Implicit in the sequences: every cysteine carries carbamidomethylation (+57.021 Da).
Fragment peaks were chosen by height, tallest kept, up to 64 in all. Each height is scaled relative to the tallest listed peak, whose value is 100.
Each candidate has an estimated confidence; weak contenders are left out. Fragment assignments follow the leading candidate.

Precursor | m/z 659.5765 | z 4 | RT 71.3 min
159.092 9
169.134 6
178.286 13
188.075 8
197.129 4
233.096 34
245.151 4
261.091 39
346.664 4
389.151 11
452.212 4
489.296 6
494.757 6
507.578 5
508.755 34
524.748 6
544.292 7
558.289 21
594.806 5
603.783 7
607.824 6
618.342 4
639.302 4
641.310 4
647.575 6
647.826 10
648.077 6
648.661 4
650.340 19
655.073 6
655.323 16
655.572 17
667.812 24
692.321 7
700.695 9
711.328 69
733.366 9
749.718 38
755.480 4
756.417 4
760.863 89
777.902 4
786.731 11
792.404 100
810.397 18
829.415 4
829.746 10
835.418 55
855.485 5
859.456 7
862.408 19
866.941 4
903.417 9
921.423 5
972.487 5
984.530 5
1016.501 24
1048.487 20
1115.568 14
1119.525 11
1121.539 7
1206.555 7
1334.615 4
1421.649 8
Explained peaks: 489.296 [y3 +RWK], 245.151 [y3²⁺], 733.366 [y5 +ED], 862.408 [y6 +E], 1048.487 [y7 +W], 524.748 [y7²⁺], 1119.525 [y8 +A], 1206.555 [y9 +S], 603.783 [y9²⁺], 639.302 [y10²⁺ +A], 1334.615 [y11 +G], 667.812 [y11²⁺], 1421.649 [y12 +S], 711.328 [y12²⁺], 760.863 [y13²⁺ +V], 507.578 [y13³⁺], 810.397 [y14²⁺ +V], 866.941 [y15²⁺ +L], 972.487 [y17²⁺ +PN], 648.661 [y17³⁺], 700.695 [y18³⁺ +R], 749.718 [y19³⁺ +F], 792.404 [y20³⁺ +Q], 835.418 [y21³⁺ +E], 261.091 [b2 +ME], 389.151 [b3 +Q], 692.321 [b5 +FR], 346.664 [b5²⁺], 903.417 [b7 +PN], 452.212 [b7²⁺], 1016.501 [b8 +L], 508.755 [b8²⁺], 1115.568 [b9 +V], 558.289 [b9²⁺], 607.824 [b10²⁺ +V], 233.096 [a2], 655.073 [prec-H2O⁴⁺], 655.323 [prec-NH3⁴⁺], 159.092 [immonium W], 655.572 [prec-NH3⁴⁺ 13C]
Suggested sequence: MEQFRPNLVVSGASAWEEDRWK
Match confidence: almost certain
Other candidates: none in contention
Molecular formula: C117H175N33O35S | Calculated mass: 2634.2649 Da | Precursor error: +4.5 ppm | Intensity explained: 83% | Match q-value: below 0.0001 | From protein: Uncharacterized protein YcbX (ycbX, P75863) | Protein positions: 168-189 | Taxon: Escherichia coli

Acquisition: The origin of the sample is Escherichia coli. Sample details: fraction: peptide SEC fraction 10. Enzyme used for proteolysis: trypsin. These are HCD spectra acquired on Orbitrap Fusion Lumos.